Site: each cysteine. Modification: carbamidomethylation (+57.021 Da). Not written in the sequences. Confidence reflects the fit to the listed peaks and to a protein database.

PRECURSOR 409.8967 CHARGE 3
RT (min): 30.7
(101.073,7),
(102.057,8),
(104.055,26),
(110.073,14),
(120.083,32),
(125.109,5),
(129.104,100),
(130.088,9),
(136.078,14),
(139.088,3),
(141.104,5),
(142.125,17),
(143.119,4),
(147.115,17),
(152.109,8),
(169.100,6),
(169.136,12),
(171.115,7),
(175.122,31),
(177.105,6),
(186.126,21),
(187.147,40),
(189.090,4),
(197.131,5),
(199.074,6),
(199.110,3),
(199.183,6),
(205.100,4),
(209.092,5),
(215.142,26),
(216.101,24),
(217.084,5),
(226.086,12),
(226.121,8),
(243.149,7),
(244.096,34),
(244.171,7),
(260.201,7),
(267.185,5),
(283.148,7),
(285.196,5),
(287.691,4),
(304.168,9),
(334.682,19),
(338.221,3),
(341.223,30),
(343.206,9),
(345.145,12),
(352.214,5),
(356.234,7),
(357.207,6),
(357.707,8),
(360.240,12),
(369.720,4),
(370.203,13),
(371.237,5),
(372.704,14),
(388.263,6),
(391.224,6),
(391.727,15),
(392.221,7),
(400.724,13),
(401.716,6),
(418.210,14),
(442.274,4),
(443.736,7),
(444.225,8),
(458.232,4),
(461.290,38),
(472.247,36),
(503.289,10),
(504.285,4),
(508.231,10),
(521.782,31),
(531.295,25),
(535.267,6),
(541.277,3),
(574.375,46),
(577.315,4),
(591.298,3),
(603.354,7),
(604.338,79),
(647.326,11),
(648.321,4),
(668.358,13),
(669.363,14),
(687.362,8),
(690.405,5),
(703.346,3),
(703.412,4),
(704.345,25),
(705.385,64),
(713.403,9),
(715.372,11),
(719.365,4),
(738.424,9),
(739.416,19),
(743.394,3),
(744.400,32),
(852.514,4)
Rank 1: GKVGFAHLQDR, probability 0.70; or GKVGFAHIQDR, probability 0.30
Observed mass: 1226.668 Da
Assignments for the leading candidate:
101.07  imm. Q
110.07  imm. H
120.08  imm. F
169.10  b2-NH3
175.12  y1
186.13  b2
267.19  b3-H2O
285.20  b3
334.68  y5²⁺
370.20  y6²⁺
418.21  y3
443.74  y7²⁺
472.25  y8²⁺
521.78  y9²⁺
531.30  y4
577.32  y10-NH3²⁺
668.36  y5

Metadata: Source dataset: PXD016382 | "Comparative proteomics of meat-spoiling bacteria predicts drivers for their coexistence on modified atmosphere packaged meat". The enzyme used for digestion was trypsin. Fragmentation: HCD; instrument: Q Exactive HF-X.